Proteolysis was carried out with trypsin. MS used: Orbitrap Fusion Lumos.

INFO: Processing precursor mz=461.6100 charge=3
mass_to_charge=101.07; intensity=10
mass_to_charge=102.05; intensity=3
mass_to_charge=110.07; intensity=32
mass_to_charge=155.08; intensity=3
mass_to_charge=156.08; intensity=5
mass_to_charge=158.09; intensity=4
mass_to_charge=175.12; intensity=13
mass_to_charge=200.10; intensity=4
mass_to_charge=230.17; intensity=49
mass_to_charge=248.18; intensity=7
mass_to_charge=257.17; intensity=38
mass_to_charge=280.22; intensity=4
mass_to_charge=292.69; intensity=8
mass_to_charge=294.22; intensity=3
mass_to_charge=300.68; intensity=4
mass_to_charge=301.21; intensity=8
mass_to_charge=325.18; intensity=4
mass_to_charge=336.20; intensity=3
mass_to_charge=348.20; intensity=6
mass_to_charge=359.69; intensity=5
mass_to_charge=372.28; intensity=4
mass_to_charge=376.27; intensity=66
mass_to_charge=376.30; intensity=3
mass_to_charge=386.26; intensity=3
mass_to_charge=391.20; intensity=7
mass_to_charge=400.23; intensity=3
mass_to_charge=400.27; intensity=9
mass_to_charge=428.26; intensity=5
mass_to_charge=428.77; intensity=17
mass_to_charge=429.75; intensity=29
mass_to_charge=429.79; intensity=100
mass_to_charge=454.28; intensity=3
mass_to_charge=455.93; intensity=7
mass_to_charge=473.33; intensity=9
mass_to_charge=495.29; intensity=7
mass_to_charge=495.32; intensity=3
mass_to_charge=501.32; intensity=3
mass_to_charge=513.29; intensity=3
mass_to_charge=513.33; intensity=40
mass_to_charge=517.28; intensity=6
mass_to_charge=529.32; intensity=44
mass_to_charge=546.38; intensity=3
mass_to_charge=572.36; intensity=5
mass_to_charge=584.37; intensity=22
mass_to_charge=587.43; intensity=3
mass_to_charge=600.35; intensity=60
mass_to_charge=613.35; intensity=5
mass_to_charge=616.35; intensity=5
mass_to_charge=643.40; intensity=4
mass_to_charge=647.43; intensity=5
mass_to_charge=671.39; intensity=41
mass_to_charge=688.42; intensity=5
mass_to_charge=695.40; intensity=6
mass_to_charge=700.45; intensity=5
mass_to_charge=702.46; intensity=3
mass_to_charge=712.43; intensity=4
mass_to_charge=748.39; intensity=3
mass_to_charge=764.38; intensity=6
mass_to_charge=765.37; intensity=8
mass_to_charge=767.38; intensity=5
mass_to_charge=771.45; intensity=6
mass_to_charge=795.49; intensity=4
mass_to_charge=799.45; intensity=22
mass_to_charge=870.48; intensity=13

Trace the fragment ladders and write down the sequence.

With a charge of 3+, the precursor at m/z 461.6100 amounts to 1381.808 Da as a neutral molecule.

y ladder from the C-terminus, baseline water + proton = 19.018:
y1 376.27: +357.25 = K(+229.16)
y2 513.33: +137.06 = H
y3 584.37: +71.04 = A
y4 712.43: +128.06 = Q
Gap between the last y ion and the whole peptide (MH+): 670.39 = unidentified residues

Beginning at a proton (1.007), read the b ions from the N-terminus:
b1 301.21: +300.20 = A with the terminal +229.16
b2 400.27: +99.06 = V
b3 529.32: +129.05 = E
b4 600.35: +71.03 = A
b5 671.39: +71.04 = A
b6 799.45: +128.06 = Q
b7 870.48: +71.03 = A
(MH+ - H2O) less the final b ion: 494.32 = a gap that may be H + K(+229.16) (this step gives no order)

The peptide matched here is [TMT6plex]-AVEAAQAHK[TMT6plex]; its mass is calculated as 1381.808 Da.

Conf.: very strong
Fragment annotation:
* 376.27 = y1
* 513.33 = y2
* 257.17 = y2++
* 584.37 = y3
* 292.69 = y3++
* 712.43 = y4
* 301.21 = b1
* 400.27 = b2
* 529.32 = b3
* 600.35 = b4
* 671.39 = b5
* 799.45 = b6
* 870.48 = b7
* 495.32 = y2-H2O
* 695.40 = y4-NH3
* 348.20 = y4-NH3++
* 372.28 = a2
* 501.32 = a3
* 572.36 = a4
* 643.40 = a5
* 771.45 = a6
* 455.93 = p-NH3+++
* 200.10 = int. AQ
* 101.07 = imm(Q)
* 102.05 = imm(E)
* 110.07 = imm(H)
* 230.17 = cleaved tag